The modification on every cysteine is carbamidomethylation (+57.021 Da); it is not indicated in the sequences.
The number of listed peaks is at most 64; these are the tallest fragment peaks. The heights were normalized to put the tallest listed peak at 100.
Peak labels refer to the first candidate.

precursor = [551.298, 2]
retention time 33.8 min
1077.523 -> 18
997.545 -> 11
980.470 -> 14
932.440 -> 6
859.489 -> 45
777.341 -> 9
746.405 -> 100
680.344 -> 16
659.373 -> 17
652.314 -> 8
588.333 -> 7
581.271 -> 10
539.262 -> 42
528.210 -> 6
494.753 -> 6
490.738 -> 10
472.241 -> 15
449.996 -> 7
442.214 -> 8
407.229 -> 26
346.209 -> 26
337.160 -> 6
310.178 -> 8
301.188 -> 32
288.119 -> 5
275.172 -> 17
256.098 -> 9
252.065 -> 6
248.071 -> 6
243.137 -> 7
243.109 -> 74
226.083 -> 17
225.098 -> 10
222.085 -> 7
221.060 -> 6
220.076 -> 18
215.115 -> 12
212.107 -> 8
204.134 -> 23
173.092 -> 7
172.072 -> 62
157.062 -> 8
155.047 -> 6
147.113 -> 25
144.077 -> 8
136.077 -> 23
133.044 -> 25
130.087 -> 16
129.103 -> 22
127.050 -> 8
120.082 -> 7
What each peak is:
746.405 → y8
243.109 → b3
172.072 → b2
859.489 → y9
346.209 → y4
147.113 → y1
204.134 → y2
129.103 → y1-H2O
659.373 → y7
226.083 → b3-NH3
275.172 → y3
130.087 → y1-NH3
215.115 → a3
225.098 → b3-H2O
144.077 → a2
588.333 → y6
155.047 → b2-NH3
288.119 → internal SAE
Peptide call: NGAISAEIAAGK
Probability: 99%
Theoretical neutral mass: 1100.5826 Da
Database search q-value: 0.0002
Source protein: DNA, SC001 (AO090001000221, Q2UNV1)
Order taken from the database: N1-G2, E7-I8

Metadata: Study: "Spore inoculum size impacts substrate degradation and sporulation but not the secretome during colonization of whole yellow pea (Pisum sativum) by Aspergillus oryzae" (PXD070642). Organisms in this study: Lathyrus oleraceus and Aspergillus oryzae RIB40. Sample details: material: aqueous extract of colonized pea; time: 7 days; medium: whole yellow pea (solid-state fermentation). The peptides come from proteins digested with trypsin. For these measurements the instrument was Orbitrap Exploris 480.